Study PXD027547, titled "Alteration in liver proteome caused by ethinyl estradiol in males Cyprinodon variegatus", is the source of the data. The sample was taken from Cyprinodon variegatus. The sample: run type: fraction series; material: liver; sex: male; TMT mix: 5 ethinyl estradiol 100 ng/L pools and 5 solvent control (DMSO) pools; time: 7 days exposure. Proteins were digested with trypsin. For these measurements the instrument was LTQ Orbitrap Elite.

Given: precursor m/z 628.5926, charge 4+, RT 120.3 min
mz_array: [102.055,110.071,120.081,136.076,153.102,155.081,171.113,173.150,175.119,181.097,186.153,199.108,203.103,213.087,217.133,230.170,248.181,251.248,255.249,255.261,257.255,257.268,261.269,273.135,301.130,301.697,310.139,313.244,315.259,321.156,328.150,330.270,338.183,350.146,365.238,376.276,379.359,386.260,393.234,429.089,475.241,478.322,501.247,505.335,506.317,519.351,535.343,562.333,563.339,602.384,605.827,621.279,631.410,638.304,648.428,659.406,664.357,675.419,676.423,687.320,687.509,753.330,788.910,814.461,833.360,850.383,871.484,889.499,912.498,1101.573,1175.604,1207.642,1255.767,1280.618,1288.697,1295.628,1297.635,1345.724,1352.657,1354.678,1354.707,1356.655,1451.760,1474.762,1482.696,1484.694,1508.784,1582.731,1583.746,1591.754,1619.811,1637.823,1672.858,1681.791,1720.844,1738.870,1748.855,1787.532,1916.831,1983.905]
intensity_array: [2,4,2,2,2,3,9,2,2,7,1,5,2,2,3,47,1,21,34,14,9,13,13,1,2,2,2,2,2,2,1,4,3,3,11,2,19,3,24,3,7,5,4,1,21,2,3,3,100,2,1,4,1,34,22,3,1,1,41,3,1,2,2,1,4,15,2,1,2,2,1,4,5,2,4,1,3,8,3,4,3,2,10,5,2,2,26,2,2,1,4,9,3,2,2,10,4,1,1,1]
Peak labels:
ion	m/z
y(2) +RY	338.183
y(3) +Y	501.247
y(4) +H	638.304
y(5) +D	753.330
y(6) +P	850.383
y(7) +K(+229.16)	1207.642
y(8) +F	1354.707
y(9) +P	1451.760
y(10) +G	1508.784
y(11) +E	1637.823
y(12) +T	1738.870
b(1) +(+229.16)-Y	393.234
b(2) +L	506.317
b(3) +G	563.339
b(4) +L	676.423
y(2)-17	321.156
y(4)-17	621.279
y(6)-17	833.360
y(11)-18	1619.811
a(1)	365.238
a(2)	478.322
a(3)	535.343
a(4)	648.428
internal GP	155.081
internal LG	171.113
internal PT-18	181.097
internal PT	199.108
internal PD	213.087
internal HY-28	273.135
internal HY	301.130
internal PTE-18	310.139
internal PTE	328.150
internal PDH	350.146
internal FK(+229.16)	505.335
internal PFK(+229.16)	602.384
internal GPFK(+229.16)	659.406
internal PFK(+229.16)PD	814.461
imm(E)	102.055
imm(H)	110.071
imm(F)	120.081
imm(Y)	136.076
cleaved tag	230.170
Candidate peptides: {"(+229.16)-YLGLPTEGPFK(+229.16)PDHYRY": "99%"}
PTMs: a TMT 6/10/11-plex tag on the N-terminus and a TMT 6/10/11-plex tag on K11 | Chemical formula: C114[13C]8H177N25[15N]2O30 | Monoisotopic mass: 2510.3364 Da | Explained intensity: 65% | Backbone bonds with an ion: 15 of 16 | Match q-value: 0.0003 | Source protein: adenosylhomocysteinase (A0A3Q2DK66) | Location: 417-433 | Order not shown by the fragments: R16-Y17